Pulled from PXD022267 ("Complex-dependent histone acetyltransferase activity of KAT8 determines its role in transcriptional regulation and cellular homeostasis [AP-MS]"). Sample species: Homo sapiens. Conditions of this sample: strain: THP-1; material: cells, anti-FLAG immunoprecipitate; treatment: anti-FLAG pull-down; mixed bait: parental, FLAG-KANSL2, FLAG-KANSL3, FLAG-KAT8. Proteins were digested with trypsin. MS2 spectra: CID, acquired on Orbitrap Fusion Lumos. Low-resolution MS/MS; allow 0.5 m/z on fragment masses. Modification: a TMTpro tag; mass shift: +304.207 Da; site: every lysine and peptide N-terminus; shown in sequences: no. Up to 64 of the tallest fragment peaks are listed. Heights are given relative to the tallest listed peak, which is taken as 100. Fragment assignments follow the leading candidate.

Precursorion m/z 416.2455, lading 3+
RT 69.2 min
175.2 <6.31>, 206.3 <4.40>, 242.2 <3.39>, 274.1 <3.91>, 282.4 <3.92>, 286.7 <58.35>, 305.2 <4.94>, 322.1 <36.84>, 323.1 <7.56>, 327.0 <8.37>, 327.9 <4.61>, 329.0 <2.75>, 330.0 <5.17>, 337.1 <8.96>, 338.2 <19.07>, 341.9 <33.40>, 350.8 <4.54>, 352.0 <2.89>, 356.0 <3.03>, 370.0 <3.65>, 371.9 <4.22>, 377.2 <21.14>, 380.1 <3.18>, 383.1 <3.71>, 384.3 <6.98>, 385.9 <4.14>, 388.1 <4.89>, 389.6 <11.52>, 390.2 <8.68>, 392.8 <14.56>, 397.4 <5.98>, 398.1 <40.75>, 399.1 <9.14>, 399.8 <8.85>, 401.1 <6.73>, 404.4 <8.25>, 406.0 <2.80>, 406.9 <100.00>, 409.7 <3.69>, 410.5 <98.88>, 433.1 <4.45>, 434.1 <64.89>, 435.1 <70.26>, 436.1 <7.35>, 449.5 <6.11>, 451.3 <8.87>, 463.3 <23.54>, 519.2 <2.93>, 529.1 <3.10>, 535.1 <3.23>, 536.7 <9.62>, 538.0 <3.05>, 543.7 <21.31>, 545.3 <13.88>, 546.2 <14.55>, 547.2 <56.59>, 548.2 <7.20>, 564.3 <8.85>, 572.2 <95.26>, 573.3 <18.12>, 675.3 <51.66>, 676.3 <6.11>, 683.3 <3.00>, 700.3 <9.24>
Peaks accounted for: 286.7 -> y4++; 322.1 -> y2+; 338.2 -> b3++; 350.8 -> y5++; 406.9 -> b4++ or y6++; 410.5 -> parent-H2O+++; 434.1 -> b1+; 435.1 -> y3+; 436.1 -> y3+ isotope; 463.3 -> b5++; 536.7 -> b6++; 547.2 -> b2+; 548.2 -> b2+ isotope; 572.2 -> y4+; 573.3 -> y4+ isotope; 675.3 -> b3+; 676.3 -> b3+ isotope; 700.3 -> y5+
Likeliest peptide: EIQHLFR
Assignment confidence: near certain
PTMs: only the fixed ones
Monoisotopic mass: 1245.7154 Da
Error: -0.6 ppm
Cleavages seen: 6 of 6
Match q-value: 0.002
Organism: Homo sapiens
Precursor neutral mass: 1245.715 Da
Specificity: one end was not made by the enzyme
Stretches of unproven order: none